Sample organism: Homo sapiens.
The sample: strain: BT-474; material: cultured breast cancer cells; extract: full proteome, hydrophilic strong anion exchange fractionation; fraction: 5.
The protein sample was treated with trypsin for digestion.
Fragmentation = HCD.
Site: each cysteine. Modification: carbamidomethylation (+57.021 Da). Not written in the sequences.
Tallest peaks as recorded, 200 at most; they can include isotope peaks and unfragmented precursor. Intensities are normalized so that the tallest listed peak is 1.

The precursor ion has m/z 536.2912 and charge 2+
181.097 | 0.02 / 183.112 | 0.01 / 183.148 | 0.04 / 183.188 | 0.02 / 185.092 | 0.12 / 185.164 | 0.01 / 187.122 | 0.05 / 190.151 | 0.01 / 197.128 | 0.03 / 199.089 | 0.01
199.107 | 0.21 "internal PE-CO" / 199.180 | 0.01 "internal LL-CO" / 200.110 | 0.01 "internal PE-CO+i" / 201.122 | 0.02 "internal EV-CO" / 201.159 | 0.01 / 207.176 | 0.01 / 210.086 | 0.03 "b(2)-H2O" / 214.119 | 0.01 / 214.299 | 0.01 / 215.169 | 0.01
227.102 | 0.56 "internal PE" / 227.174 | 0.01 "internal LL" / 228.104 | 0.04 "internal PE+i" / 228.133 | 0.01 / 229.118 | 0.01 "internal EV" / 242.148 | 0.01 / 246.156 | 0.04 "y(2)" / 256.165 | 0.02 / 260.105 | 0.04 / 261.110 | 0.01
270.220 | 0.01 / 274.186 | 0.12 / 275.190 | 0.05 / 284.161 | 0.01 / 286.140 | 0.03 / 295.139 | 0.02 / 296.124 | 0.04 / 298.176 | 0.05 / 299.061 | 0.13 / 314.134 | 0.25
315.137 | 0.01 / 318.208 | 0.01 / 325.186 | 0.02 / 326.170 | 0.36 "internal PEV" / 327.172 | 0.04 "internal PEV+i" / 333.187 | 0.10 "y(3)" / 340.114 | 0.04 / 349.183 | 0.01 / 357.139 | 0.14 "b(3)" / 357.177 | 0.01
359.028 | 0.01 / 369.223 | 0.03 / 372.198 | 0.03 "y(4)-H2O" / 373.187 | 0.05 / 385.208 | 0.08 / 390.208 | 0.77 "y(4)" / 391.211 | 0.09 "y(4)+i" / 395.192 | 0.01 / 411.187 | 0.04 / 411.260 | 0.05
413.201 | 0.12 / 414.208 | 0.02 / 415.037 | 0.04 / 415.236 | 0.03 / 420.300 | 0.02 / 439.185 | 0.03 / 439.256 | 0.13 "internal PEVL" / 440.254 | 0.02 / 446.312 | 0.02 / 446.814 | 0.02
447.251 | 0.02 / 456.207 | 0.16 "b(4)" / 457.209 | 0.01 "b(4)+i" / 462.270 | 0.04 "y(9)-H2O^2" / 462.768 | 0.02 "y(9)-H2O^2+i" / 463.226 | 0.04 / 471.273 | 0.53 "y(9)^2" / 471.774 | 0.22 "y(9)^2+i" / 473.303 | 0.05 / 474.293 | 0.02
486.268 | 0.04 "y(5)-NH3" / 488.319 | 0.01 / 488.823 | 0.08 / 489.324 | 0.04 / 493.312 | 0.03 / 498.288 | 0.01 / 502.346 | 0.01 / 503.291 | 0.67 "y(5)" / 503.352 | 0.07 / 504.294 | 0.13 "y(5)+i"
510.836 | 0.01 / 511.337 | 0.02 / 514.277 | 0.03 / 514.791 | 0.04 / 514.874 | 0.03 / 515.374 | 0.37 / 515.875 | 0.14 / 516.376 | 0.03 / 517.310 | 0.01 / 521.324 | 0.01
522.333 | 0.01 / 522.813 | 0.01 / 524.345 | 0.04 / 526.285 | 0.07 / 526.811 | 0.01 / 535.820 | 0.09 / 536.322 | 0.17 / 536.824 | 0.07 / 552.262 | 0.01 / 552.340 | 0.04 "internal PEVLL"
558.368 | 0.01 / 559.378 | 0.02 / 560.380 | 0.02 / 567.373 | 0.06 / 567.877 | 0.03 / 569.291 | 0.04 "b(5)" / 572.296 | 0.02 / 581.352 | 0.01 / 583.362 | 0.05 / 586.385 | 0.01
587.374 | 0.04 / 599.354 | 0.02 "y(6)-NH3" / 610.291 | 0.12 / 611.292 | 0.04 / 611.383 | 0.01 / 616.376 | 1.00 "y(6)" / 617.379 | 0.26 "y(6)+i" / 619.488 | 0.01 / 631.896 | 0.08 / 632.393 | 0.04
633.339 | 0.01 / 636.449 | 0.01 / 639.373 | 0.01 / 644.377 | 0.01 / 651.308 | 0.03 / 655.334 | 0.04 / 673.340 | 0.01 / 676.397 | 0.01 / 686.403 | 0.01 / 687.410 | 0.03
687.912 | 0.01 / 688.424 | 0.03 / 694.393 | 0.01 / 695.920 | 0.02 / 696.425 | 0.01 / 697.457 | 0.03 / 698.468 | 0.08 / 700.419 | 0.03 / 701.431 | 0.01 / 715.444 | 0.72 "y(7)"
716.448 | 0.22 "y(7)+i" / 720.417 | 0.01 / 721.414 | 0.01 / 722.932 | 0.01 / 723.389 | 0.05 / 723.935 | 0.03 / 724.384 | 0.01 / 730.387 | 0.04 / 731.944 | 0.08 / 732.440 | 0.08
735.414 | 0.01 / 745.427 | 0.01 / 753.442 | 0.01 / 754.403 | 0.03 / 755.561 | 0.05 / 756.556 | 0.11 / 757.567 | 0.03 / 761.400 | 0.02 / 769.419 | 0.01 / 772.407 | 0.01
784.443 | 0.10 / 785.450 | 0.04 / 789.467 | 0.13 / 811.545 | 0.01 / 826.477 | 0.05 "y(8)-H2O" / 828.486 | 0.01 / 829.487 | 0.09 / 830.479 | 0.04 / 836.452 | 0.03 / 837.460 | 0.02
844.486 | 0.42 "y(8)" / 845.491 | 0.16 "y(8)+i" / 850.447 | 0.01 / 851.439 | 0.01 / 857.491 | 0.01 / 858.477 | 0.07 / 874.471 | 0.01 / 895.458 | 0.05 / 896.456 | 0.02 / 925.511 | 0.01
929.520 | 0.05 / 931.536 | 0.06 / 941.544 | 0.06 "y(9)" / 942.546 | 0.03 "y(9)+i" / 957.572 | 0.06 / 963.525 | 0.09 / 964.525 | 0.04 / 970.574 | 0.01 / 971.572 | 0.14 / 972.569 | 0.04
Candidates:
#1 (carb)-SPEVLLGSAR (confidence 99%)
Chemical formula: C45H78N14O16
Monoisotopic mass: 1070.5720 Da
Share of listed intensity explained: 55%
Protein match: Cyclin-dependent kinase 1 (CDK1, P06493)
Protein positions: 171-180